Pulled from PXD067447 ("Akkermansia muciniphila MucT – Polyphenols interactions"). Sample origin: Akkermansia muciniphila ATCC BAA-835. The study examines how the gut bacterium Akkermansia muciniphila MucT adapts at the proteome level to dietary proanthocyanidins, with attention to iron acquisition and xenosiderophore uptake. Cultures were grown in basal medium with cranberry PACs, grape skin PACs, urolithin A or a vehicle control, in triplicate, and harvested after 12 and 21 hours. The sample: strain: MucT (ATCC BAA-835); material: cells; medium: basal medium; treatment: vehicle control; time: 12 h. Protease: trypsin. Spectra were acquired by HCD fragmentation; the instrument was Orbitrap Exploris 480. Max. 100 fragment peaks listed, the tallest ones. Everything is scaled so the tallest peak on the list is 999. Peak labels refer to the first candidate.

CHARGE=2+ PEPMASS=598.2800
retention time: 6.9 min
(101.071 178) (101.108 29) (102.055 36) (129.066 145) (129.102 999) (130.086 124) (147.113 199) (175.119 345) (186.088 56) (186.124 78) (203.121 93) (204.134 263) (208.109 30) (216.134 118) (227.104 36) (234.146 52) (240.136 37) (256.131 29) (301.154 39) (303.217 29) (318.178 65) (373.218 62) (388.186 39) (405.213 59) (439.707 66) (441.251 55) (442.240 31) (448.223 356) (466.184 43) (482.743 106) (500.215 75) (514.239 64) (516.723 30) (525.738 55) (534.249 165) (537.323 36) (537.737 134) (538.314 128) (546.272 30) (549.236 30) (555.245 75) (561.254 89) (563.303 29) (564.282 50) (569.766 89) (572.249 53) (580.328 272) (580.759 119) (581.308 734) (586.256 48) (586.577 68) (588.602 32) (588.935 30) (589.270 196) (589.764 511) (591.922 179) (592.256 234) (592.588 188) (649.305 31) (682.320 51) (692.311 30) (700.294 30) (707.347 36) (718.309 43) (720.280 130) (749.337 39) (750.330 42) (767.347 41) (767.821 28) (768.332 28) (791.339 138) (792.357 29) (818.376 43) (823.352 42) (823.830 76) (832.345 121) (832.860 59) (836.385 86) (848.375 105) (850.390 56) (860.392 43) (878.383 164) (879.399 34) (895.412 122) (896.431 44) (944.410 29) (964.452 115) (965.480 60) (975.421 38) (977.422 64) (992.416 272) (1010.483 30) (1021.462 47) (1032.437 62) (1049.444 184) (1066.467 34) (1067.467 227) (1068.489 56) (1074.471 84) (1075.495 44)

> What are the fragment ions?
129.102 is y1-H2O, 589.764 is prec-NH3^2, 448.223 is y8^2, 992.416 is b10, 204.134 is y2, 147.113 is y1, 589.270 is prec-H2O^2, 1049.444 is b11, 101.071 is a2, 534.249 is y10^2, 878.383 is b9, 129.066 is b2, 791.339 is b8, 130.086 is y1-NH3, 561.254 is y11-NH3^2, 569.766 is y11^2, 186.124 is y2-H2O, 439.707 is y8-NH3^2, 318.178 is y3, 514.239 is b6, 405.213 is y4, 186.088 is b3, 525.738 is y10-NH3^2, 682.320 is y6, 388.186 is y4-NH3, 301.154 is y3-NH3, 1010.483 is y9, 101.108 is imm. K

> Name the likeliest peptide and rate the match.
GAGDGRYNSNGK
Certainty: 99%

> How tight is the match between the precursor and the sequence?
The error is +6.4 ppm, given a calculated m/z of 598.2762.

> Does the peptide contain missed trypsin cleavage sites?
missed=1; after R6.